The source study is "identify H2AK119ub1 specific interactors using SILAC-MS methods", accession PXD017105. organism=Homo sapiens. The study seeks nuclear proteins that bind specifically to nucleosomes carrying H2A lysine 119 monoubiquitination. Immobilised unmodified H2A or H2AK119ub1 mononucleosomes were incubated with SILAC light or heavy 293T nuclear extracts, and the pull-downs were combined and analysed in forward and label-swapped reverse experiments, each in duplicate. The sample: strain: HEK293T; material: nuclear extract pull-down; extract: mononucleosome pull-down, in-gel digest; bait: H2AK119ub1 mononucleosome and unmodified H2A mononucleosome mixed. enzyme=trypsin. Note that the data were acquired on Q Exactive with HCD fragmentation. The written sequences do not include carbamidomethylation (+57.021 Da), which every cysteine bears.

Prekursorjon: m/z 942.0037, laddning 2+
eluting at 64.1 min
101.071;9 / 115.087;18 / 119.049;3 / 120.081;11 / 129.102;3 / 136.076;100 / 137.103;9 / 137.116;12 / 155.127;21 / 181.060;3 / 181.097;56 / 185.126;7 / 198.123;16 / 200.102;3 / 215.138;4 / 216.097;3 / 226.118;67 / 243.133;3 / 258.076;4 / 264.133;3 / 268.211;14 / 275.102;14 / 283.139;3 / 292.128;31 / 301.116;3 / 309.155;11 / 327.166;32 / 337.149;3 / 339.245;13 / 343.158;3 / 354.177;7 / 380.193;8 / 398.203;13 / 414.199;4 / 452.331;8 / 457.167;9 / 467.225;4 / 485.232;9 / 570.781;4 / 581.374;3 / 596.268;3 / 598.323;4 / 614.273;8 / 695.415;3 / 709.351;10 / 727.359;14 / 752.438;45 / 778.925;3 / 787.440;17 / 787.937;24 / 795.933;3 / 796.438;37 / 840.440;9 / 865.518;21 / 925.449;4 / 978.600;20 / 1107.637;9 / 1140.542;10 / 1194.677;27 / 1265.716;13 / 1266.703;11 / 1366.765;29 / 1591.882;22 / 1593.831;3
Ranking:
1. YQPQTASELIGNELAIK[Label:13C(6)15N(2)] [99%]
Molecular formula: C77[13C]6H135N19[15N]2O28 | Calculated mass: 1881.9927 Da | Error: +0.1 ppm | Bond coverage: 14 of 16 | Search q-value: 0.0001 | Protein's organism: Homo sapiens | Precursor neutral mass: 1881.993 Da | Order not shown by the fragments: Y1-Q2, P3-Q4
Interpreted peaks: [(136.076, "Y immonium"), (226.118, "internal QP"), (752.438, "y(7)"), (796.438, "y(15)++"), (327.166, "internal PQT"), (292.128, "b(2)"), (1366.765, "y(13)"), (1194.677, "y(11)"), (787.937, "y(15)-NH3++"), (1591.882, "y(15)"), (865.518, "y(8)"), (155.127, "y(1)"), (978.600, "y(9)"), (787.440, "y(15)-H2O++"), (198.123, "internal QP-CO"), (268.211, "y(2)"), (275.102, "b(2)-NH3"), (339.245, "y(3)"), (1265.716, "y(12)"), (398.203, "internal PQTA"), (137.116, "y(1)-H2O"), (309.155, "internal PQT-H2O"), (1107.637, "y(10)"), (101.071, "Q immonium"), (485.232, "internal PQTAS"), (614.273, "internal PQTASE"), (452.331, "y(4)"), (354.177, "internal QPQ"), (185.126, "internal LA"), (215.138, "internal EL-CO"), (414.199, "internal IGNE"), (695.415, "y(6)"), (243.133, "internal EL"), (301.116, "internal GNE"), (581.374, "y(5)"), (264.133, "a(2)")]